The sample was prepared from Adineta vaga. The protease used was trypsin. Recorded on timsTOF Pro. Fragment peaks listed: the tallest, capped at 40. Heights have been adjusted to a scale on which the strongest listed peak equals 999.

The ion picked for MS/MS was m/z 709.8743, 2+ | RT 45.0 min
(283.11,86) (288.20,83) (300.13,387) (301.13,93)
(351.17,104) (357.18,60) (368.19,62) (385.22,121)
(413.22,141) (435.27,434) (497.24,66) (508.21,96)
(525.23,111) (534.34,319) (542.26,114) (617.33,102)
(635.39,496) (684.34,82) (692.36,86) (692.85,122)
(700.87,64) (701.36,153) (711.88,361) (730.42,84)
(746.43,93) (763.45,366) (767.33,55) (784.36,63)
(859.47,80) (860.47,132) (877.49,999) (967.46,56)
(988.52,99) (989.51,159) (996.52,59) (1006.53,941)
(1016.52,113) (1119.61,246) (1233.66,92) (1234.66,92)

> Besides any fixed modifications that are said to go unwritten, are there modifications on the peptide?
Modifications to report: none.

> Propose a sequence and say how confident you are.
ANNLENQTIFVR
Reliability: confident

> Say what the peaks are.
283.11 -> b(3)-17; 300.13 -> b(3); 357.18 -> internal NLE; 385.22 -> a(4); 413.22 -> b(4); 525.23 -> b(5)-17; 534.34 -> y(4); 542.26 -> b(5); 617.33 -> y(10)^2; 635.39 -> y(5); 700.87 -> precursor-18^2; 701.36 -> precursor-17^2; 746.43 -> y(6)-17; 763.45 -> y(6); 767.33 -> b(7)-17; 784.36 -> b(7); 859.47 -> y(7)-18; 860.47 -> y(7)-17; 877.49 -> y(7); 988.52 -> y(8)-18; 989.51 -> y(8)-17; 1006.53 -> y(8); 1119.61 -> y(9); 1233.66 -> y(10); 1234.66 -> y(10) iso1

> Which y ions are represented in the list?
y4, y5, y6, y7, y8, y9 and y10.

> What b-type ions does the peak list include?
b3, b4, b5 and b7.